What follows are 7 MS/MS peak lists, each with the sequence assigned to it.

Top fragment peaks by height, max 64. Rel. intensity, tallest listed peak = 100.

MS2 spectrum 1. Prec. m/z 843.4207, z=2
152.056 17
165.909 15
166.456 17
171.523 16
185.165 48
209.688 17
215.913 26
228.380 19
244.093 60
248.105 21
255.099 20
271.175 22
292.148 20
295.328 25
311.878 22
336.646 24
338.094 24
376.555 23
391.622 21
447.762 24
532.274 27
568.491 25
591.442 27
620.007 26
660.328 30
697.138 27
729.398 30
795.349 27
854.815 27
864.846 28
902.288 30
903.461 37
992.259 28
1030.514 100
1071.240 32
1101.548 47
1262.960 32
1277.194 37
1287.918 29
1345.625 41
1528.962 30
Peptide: LVQDEAQELQDAQAK
Probability: 90%
Modifications: none | Mass error: +0.0 ppm | Matched intensity: 24% | Backbone bonds with an ion: 5 of 14 | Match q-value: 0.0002
What each peak is: {"y_9": 1030.51, "a_2": 185.17, "y_10": 1101.55, "y_12": 1345.63, "y_6": 660.33, "y_5": 532.27}

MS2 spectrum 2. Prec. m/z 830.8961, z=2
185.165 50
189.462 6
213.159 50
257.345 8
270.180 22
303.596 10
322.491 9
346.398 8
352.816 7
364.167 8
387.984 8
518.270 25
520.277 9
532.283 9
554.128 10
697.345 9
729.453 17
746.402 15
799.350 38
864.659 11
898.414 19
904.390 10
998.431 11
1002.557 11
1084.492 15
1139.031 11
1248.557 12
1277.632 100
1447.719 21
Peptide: VLNSYWVGEDSTYK
Probability: 90%
Modifications: none | Mass error: -0.2 ppm | Matched intensity: 32% | Backbone bonds with an ion: 4 of 13 | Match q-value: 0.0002
What each peak is: {"b_2": 213.16, "a_2": 185.17, "y_7": 799.35, "y_8": 898.41, "y_9": 1084.49}

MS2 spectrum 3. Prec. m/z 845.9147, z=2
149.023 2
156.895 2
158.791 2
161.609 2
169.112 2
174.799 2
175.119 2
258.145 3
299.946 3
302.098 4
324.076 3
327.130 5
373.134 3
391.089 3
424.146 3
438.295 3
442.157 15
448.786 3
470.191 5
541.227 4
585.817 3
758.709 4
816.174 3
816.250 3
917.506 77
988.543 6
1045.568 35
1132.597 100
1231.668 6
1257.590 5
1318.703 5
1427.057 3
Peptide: EDGASVSGAPSSSSLLAR
Probability: 90%
Modifications: none | Mass error: -1.2 ppm | Matched intensity: 81% | Backbone bonds with an ion: 8 of 17 | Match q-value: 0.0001
What each peak is: {"y_12": 1132.60, "y_9": 917.51, "y_11": 1045.57, "b_5-H2O": 442.16, "y_13": 1231.67, "y_10": 988.54, "y_14": 1318.70, "b_3": 302.10, "b_6-H2O": 541.23, "int(ASV)": 258.15, "b_4": 373.13, "y_1": 175.12}

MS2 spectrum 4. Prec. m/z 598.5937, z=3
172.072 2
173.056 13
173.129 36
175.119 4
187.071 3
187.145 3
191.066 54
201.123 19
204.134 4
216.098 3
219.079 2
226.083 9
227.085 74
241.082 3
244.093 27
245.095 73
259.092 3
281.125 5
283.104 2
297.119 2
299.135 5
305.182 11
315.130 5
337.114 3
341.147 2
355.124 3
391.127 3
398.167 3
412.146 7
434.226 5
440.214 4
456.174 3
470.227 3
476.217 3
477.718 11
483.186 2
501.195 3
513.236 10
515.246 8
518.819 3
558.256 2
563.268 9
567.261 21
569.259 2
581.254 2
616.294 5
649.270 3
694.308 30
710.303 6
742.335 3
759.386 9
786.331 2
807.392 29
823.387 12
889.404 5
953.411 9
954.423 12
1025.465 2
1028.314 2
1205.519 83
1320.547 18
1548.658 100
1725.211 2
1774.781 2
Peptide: TVENATSGETLEENGAGD
Probability: 90%
Modifications: none | Mass error: -0.3 ppm | Matched intensity: 21% | Backbone bonds with an ion: 4 of 17 | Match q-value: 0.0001
What each peak is: {"y_2": 191.07, "a_2": 173.13, "y_3-H2O": 244.09, "b_2": 201.12, "y_2-H2O": 173.06, "b_5": 515.25, "int(ENA)": 315.13, "b_6": 616.29, "b_8-H2O": 742.34, "int(ENA-H2O)": 297.12, "y_8-H2O": 786.33}

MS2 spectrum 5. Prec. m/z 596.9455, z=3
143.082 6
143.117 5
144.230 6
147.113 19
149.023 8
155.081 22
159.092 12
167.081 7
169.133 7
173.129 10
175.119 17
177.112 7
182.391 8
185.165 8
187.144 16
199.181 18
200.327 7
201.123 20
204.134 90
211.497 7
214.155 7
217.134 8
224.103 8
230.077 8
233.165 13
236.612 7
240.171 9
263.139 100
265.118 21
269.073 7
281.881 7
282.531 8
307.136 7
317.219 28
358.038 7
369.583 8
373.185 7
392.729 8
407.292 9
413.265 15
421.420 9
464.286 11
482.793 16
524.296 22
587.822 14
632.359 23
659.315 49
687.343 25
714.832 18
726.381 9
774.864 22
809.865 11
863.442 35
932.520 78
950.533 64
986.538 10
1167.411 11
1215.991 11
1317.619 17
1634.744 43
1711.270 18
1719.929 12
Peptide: GPSTESGFYHDFFLGK
Probability: 99%
Modifications: none | Mass error: -0.5 ppm | Matched intensity: 31% | Backbone bonds with an ion: 8 of 15 | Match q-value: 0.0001
What each peak is: {"y_2": 204.13, "y_11^2+": 659.32, "y_14": 1634.74, "y_7": 863.44, "y_3": 317.22, "b_2": 155.08, "y_1": 147.11, "y_12-H2O^2+": 714.83, "y_11": 1317.62, "y_4": 464.29, "y_6": 726.38, "b_3-H2O": 224.10}

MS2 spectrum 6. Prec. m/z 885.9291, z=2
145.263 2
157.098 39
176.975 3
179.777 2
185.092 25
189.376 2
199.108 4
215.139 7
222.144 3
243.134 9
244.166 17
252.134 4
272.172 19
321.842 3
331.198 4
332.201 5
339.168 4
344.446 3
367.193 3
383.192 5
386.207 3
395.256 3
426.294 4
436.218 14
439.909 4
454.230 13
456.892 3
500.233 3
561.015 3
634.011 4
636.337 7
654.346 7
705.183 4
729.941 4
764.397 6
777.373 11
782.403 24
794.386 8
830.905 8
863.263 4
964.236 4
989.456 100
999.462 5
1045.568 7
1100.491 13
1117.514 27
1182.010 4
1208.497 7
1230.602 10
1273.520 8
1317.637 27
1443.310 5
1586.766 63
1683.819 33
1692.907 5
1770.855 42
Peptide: SPPTASLQPDSSGSSQPK
Probability: 99%
Modifications: none | Mass error: +0.3 ppm | Matched intensity: 74% | Backbone bonds with an ion: 9 of 17 | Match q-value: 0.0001
What each peak is: {"y_10": 989.46, "y_16": 1586.77, "p": 1770.86, "a_2": 157.10, "y_17": 1683.82, "y_13": 1317.64, "y_11": 1117.51, "b_2": 185.09, "b_8": 782.40, "y_2": 244.17, "b_5-H2O": 436.22, "y_11-NH3": 1100.49, "b_5": 454.23, "y_8": 777.37, "y_12": 1230.60, "b_7-H2O": 636.34, "b_7": 654.35, "b_8-H2O": 764.40, "b_4": 383.19, "int(PT)": 199.11}

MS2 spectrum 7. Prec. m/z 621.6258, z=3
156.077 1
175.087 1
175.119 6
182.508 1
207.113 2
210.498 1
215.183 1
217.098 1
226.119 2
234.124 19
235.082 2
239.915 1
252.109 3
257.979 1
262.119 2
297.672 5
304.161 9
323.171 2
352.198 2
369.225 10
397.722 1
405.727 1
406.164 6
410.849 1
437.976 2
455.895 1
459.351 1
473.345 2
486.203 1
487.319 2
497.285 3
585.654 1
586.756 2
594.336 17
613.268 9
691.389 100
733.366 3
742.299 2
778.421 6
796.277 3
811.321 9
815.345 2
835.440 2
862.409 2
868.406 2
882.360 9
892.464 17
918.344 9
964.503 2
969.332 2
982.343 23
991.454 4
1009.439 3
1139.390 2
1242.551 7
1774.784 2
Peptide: GPGTGGDEASAAGGSPPQPPR
Probability: 90%
Modifications: none | Mass error: +0.1 ppm | Matched intensity: 57% | Backbone bonds with an ion: 9 of 20 | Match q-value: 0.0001
What each peak is: {"y_6": 691.39, "y_5": 594.34, "y_9": 892.46, "y_3": 369.23, "b_10-H2O": 811.32, "b_11-H2O": 882.36, "y_7": 778.42, "y_1": 175.12, "y_5^2+": 297.67, "y_4": 497.29, "y_8": 835.44, "b_9": 742.30, "int(PPQ)": 323.17, "int(PQ)": 226.12, "y_3-NH3": 352.20}

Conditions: Organism of origin: Mus musculus. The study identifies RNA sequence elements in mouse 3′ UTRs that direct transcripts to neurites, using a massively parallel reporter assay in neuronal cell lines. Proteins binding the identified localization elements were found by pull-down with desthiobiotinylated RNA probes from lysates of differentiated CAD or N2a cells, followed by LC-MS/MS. Proteins were cut into peptides with trypsin. Mass spectrometer used: Q Exactive HF. Fragment peaks have been charge-reduced to 1+ wherever their charge could be determined.